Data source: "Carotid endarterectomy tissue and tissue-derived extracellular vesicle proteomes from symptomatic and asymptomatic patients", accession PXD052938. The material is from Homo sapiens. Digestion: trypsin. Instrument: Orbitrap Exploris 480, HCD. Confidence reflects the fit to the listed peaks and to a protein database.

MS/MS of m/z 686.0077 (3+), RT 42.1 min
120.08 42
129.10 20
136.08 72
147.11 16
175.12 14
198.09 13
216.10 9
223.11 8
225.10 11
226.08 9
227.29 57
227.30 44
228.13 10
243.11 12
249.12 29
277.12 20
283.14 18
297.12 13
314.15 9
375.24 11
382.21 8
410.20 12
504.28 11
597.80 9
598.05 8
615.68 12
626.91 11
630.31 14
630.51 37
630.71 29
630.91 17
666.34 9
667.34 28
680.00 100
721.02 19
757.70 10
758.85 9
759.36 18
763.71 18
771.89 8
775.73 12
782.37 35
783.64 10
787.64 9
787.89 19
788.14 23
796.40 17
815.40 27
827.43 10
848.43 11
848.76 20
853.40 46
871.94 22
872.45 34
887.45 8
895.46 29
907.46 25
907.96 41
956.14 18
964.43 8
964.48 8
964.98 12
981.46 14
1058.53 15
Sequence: QNALLRSEYQADYESLR - 99%
Mods: none
Elemental formula: C88H138N26O31
Theoretical neutral mass: 2055.0021 Da
Intensity explained: 48%
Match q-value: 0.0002
Source protein: Apolipoprotein B-100 (APOB, P04114)
Position in protein: 1594-1610
Measured neutral mass: 2055.001 Da
Order not shown by the fragments: R6-Y9, S15-L16
Peak annotations: y1 (175.12) | y3 (375.24) | y4 (504.28) | y5 (667.34) | y6 (782.37) | y7 (853.40) | y8 (981.46) | y12 2+ (758.85) | y13 2+ (815.40) | y14 2+ (871.94) | y15 2+ (907.46) | y16 2+ (964.48) | b2 (243.11) | b3 (314.15) | y8-NH3 (964.43) | b2-H2O (225.10) | b2-NH3 (226.08) | b3-NH3 (297.12) | b4-NH3 (410.20) | b8-NH3 (895.46) | b9-NH3 (1058.53) | prec-H2O 3+ (680.00) | immonium Y (136.08) | y14 2+ isotope (872.45) | y15 2+ isotope (907.96) | y16 2+ isotope (964.98)